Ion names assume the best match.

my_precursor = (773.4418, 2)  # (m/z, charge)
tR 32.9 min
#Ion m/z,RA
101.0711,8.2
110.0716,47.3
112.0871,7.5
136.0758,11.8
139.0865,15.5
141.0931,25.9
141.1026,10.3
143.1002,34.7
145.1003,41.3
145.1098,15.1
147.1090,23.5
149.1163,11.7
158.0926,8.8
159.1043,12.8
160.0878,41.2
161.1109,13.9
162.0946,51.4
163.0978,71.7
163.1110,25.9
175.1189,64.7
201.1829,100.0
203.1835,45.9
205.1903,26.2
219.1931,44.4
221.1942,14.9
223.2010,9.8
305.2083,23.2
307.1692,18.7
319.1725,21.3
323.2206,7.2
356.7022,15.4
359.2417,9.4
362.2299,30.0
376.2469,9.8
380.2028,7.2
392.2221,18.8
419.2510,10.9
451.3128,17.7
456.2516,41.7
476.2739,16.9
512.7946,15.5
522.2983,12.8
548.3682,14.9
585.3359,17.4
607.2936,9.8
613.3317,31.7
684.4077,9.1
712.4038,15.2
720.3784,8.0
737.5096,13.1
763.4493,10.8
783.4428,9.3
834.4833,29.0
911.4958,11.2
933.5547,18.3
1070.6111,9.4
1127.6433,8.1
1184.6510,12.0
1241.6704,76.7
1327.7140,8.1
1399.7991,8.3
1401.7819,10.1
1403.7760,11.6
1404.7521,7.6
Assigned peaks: 175.1189 [y1+], 359.2417 [y3+], 522.2983 [y4+], 763.4493 [y6+], 834.4833 [y7+], 933.5547 [y8+], 1070.6111 [y9+], 1127.6433 [y10+], 1184.6510 [y11+], 362.2299 [b1+], 419.2510 [b2+], 476.2739 [b3+], 613.3317 [b4+], 712.4038 [b5+], 783.4428 [b6+], 392.2221 [b6++], 911.4958 [b7+], 456.2516 [b7++], 512.7946 [b8++], 158.0926 [y1-NH3+], 1241.6704 [b10-NH3+], 585.3359 [a4+], 684.4077 [a5+], 101.0711 [Imm-Q], 110.0716 [Imm-H], 112.0871 [Imm-R-NH3], 136.0758 [Imm-Y]
Peptide: (+304.21)-GGGHVAQIYAIR
Probability correct: 0.99
Calculated mass: 1544.8730 Da; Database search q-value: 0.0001; Observed mass: 1544.869 Da; Residues the ladder does not order: A10-I11

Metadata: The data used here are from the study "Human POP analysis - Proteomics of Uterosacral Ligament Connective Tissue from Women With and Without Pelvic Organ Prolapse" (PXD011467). Species sampled: Homo sapiens. Recorded for this sample: material: uterosacral ligament connective tissue. Enzymatic digestion was performed using trypsin. Run on Q Exactive.